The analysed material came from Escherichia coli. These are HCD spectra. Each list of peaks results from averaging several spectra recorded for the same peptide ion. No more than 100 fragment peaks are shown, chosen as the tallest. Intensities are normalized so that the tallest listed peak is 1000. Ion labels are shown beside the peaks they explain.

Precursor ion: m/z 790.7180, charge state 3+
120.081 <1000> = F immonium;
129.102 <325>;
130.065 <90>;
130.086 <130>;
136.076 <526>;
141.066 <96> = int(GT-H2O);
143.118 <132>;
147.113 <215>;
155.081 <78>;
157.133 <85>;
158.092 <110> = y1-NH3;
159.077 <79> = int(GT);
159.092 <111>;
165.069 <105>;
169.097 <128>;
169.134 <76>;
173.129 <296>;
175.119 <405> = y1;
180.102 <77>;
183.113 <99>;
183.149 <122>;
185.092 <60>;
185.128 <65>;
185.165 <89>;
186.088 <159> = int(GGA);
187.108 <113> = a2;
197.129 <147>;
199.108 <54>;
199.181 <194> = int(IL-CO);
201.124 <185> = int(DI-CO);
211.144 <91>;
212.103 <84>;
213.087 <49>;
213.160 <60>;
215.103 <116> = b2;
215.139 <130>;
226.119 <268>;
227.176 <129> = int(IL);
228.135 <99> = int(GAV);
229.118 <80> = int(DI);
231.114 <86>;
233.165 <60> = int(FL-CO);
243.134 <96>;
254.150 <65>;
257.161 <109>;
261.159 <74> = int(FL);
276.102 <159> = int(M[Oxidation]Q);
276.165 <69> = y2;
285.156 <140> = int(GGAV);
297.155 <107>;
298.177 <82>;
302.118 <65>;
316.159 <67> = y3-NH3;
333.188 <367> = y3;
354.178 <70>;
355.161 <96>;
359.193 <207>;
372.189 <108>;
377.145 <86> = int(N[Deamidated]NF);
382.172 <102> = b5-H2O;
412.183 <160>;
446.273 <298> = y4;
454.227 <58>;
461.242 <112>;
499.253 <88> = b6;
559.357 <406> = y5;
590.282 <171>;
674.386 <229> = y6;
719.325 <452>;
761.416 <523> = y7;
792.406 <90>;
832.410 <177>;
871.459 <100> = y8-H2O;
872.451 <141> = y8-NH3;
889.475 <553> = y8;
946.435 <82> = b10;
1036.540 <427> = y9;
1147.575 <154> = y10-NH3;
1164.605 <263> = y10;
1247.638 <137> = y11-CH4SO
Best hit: VDGGAVAN[Deamidated]NFLM[Oxidation]QFQSDILGTR (0.55); VDGGAVANN[Deamidated]FLM[Oxidation]QFQSDILGTR (0.45)
Same sequence; the site is what is uncertain.
Protein match: Glycerol kinase (glpK, P0A6F3)
Species: Escherichia coli